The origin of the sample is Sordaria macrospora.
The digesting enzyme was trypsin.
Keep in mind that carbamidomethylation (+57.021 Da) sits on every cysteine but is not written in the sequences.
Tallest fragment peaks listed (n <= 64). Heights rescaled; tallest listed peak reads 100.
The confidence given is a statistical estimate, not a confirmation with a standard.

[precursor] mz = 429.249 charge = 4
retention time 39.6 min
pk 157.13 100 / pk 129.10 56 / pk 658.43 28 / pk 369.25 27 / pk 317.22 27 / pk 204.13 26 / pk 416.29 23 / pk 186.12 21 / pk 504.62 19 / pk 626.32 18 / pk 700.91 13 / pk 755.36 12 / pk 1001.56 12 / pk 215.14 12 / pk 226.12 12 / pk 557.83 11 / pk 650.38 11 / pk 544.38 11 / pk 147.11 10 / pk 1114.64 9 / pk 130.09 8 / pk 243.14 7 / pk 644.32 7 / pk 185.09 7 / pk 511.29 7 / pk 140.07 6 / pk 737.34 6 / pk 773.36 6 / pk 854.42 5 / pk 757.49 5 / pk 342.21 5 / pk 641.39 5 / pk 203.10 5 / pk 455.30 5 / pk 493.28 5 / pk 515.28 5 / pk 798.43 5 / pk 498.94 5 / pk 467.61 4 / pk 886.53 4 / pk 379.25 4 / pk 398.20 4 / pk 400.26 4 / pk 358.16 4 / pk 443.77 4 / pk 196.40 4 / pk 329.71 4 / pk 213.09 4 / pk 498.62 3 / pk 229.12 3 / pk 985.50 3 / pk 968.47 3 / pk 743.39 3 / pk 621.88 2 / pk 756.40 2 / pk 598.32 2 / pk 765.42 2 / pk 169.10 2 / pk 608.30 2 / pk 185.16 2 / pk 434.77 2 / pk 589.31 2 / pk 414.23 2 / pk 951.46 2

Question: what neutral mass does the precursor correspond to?
1712.967 Da = 4 × (m/z − 1.00728).

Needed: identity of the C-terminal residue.
Lysine (K)

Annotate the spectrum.
y1+ at 147.11, y2+ at 204.13, y3+ at 317.22, y4+ at 416.29, y5+ at 544.38, y6+ at 658.43, y6++ at 329.71, y7+ at 757.49, y7++ at 379.25, y8+ at 886.53, y8++ at 443.77, y9+ at 1001.56, y10+ at 1114.64, y10++ at 557.83, y11++ at 621.88, y12++ at 650.38, y13++ at 700.91, y13+++ at 467.61, y14++ at 765.42, y1-H2O+ at 129.10, y1-NH3+ at 130.09, y2-H2O+ at 186.12, y6-NH3+ at 641.39, y8-H2O++ at 434.77, a2+ at 157.13, int(LD) at 229.12, int(VNK) at 342.21, int(LDE) at 358.16, int(TGKL) at 400.26, int(GKLD) at 414.23, int(NKVL) at 455.30

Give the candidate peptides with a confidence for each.
ALETGKLDEVNKVLGK (confidence 0.99)